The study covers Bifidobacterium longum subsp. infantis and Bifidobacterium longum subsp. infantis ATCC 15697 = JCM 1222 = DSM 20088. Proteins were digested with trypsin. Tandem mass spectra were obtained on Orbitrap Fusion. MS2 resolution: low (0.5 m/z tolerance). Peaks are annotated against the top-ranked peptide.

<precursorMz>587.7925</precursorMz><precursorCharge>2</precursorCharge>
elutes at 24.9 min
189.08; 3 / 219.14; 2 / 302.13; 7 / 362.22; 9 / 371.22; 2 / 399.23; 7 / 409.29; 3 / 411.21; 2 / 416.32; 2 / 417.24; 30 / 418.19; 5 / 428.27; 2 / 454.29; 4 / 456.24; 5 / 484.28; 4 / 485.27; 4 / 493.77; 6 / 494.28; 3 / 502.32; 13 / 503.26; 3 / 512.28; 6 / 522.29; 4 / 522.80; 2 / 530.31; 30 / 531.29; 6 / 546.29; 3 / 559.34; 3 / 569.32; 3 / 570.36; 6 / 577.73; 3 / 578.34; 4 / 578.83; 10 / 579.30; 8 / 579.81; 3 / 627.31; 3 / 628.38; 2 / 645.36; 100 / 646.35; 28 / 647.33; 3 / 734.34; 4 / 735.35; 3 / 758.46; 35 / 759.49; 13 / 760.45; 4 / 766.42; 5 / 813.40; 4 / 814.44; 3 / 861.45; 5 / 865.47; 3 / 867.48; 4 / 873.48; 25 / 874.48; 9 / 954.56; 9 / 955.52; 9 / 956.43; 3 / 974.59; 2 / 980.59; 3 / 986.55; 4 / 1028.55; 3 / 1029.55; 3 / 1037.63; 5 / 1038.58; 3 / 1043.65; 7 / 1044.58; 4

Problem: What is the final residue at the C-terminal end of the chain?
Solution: Lysine, i.e. K.

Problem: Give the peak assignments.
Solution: y3 at 362.22 | y6 at 645.36 | y7 at 758.46 | y8 at 873.48 | y9 at 986.55 | y9++ at 493.77 | y10 at 1043.65 | y10++ at 522.29 | b2 at 189.08 | b3 at 302.13 | b4 at 417.24 | b5 at 530.31 | b8 at 813.40 | b10 at 1028.55 | y5-H2O at 570.36 | y6-H2O at 627.31 | b4-H2O at 399.23 | b5-H2O at 512.28 | b6-H2O at 569.32 | a5 at 502.32 | a6 at 559.34 | parent-H2O++ at 578.83 | b4 isotope at 418.19 | b5 isotope at 531.29 | y6 isotope at 646.35 | y7 isotope at 759.49 | y8 isotope at 874.48 | y10 isotope at 1044.58

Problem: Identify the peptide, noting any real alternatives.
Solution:
  MGLDIGPESQK	99%

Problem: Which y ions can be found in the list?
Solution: y3, y6, y7, y8, y9 and y10.

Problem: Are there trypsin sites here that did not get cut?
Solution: Count: 0.

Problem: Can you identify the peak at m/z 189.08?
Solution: m/z: 189.08 | Ion: b2 | Description: the first 2 residues (MG), charge 1+